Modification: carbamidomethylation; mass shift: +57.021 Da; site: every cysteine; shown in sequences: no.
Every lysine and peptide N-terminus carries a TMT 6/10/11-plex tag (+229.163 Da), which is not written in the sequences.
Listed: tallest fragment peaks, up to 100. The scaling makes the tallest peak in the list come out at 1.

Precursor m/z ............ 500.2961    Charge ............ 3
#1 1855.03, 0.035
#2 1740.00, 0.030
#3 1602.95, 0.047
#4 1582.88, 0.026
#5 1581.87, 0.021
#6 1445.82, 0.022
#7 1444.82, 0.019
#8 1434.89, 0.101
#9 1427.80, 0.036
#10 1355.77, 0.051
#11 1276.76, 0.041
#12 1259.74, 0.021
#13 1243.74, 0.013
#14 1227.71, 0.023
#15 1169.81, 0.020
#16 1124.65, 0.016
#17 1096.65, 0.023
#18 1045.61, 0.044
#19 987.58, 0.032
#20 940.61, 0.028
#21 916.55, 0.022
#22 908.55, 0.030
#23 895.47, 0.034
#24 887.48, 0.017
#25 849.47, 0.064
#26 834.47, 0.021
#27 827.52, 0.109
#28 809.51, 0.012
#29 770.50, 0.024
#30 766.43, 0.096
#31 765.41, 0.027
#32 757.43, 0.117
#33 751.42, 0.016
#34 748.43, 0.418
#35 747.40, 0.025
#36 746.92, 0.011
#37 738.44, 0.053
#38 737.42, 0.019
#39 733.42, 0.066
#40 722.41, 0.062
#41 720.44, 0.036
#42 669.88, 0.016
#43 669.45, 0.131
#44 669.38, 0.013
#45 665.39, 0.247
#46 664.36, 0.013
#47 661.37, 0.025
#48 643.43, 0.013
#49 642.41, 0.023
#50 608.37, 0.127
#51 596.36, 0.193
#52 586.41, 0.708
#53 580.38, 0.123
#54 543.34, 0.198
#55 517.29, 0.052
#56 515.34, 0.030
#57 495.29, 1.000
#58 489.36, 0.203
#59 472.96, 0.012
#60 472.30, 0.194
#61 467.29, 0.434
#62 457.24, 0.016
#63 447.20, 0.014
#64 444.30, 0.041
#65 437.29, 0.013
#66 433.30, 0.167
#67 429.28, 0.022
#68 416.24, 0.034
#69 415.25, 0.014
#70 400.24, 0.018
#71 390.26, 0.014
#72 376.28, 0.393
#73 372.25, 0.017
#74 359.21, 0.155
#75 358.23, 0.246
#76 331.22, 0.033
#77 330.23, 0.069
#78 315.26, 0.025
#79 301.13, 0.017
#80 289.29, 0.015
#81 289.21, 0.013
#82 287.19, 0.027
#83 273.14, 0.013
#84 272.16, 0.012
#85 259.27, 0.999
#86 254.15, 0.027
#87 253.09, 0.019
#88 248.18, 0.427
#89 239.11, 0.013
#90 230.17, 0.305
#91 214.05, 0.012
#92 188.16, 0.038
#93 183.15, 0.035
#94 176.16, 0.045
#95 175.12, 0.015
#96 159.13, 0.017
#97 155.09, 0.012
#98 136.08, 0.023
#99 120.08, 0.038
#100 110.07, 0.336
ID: GAHIGTM(ox)PLK 0.90
Theoretical neutral mass: 1497.8743 Da | Precursor error: -5.2 ppm | Measured neutral mass: 1497.866 Da
Fragment matches:
ion	m/z
immonium H	110.07
whole tag	230.17
int IGT-H2O	254.15
int IGT	272.16
b1	287.19
a2	330.23
b2	358.23
y1	376.28
b7++	457.24
a3	467.29
y2	489.36
b3	495.29
a4	580.38
y3	586.41
b4	608.37
b5	665.39
y4-CH4SO	669.45
b6-H2O	748.43
y5-CH4SO	770.50
y6-CH4SO	827.52
b7-H2O	895.47
y7-CH4SO	940.61
y7-NH3	987.58

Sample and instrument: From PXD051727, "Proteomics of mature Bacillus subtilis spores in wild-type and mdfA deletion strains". Organism of origin: Bacillus subtilis PY79. Experimental condition: strain: PY79; material: mature spores; extract: high pH reversed-phase peptide fraction; fraction: 5. The enzyme used for digestion was trypsin. The instrument was Orbitrap Fusion.